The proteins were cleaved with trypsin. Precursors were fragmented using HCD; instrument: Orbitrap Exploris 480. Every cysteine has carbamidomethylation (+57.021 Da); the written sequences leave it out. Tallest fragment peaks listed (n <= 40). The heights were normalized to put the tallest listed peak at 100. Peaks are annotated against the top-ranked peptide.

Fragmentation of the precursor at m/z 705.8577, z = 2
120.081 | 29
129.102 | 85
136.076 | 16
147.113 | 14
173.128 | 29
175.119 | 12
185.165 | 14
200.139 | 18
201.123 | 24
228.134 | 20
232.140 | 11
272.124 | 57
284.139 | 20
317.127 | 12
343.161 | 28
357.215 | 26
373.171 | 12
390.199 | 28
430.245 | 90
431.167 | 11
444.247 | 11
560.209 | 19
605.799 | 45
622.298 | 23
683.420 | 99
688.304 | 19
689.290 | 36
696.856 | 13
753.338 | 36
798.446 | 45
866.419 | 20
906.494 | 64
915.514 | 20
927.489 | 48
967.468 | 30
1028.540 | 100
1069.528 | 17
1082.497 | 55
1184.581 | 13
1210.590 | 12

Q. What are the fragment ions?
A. 175.119 [y1 +R]; 232.140 [y2 +G]; 622.298 [y6]; 753.338 [y7 +M]; 866.419 [y8 +L]; 967.468 [y9 +T]; 1082.497 [y10 +D]; 1210.590 [y11 +K]; 605.799 [y11++]; 201.123 [b2 +SL]; 444.247 [b4 +KD]; 173.128 [a2]; 696.856 [precursor-H2O++]; 357.215 [internal LKD]

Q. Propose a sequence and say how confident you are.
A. SLKDTLMAMTSGR
How sure: very strong, 99%

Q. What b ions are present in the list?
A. b2 and b4.

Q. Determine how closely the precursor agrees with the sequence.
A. The deviation from the calculated m/z of 705.8576 is +0.1 ppm.